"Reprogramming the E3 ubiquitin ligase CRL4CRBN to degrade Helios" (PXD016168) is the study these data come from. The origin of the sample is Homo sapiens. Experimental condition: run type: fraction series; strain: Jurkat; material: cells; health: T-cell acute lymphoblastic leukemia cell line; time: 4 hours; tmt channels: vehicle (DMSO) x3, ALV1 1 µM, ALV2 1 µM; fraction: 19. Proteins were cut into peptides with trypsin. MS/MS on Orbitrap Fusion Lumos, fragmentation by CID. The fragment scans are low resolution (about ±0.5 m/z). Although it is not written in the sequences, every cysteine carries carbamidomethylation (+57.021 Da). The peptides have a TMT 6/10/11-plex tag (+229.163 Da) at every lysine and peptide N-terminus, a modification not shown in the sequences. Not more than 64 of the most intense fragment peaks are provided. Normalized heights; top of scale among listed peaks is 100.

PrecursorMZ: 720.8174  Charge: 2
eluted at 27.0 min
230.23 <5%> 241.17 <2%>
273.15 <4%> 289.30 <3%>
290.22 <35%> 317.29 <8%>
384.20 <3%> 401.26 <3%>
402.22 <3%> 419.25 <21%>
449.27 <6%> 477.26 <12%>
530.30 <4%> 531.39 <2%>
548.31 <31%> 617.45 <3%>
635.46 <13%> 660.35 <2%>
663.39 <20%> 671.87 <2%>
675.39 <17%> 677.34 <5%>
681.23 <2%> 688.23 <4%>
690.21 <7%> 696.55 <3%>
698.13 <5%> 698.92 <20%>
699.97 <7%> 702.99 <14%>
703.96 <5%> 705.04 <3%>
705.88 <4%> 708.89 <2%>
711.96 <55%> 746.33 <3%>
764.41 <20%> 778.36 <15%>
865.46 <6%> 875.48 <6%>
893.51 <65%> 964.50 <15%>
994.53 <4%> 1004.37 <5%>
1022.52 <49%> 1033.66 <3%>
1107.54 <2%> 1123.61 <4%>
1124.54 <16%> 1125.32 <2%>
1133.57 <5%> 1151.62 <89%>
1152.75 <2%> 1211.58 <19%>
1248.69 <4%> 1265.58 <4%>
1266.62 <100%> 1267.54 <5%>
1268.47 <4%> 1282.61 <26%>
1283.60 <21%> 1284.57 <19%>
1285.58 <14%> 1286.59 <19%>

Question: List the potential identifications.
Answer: SCWTEEEDR - 99%

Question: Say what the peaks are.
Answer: y2-NH3+ (273.15); a1+ (289.30); y2+ (290.22); b1+ (317.29); y3-H2O+ (401.26); y3+ (419.25); a2+ (449.27); b2+ (477.26); y4-H2O+ (530.30); y4+ (548.31); a3+ (635.46); y5-NH3+ (660.35); b3+ (663.39); y5+ (677.34); prec-H2O++ (711.96); b4-H2O+ (746.33); b4+ (764.41); y6+ (778.36); a5+ (865.46); b5-H2O+ (875.48); b5+ (893.51); y7+ (964.50); a6+ (994.53); b6+ (1022.52); y8-NH3+ (1107.54); a7+ (1123.61); y8+ (1124.54); b7-H2O+ (1133.57); b7+ (1151.62); b7+ isotope (1152.75); b8-H2O+ (1248.69); b8+ (1266.62); b8+ isotope (1267.54)

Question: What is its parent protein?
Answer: Myb-related protein B (MYBL2, P10244), residues 136 to 144.

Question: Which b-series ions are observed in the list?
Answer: b1, b2, b3, b4, b5, b6, b7 and b8.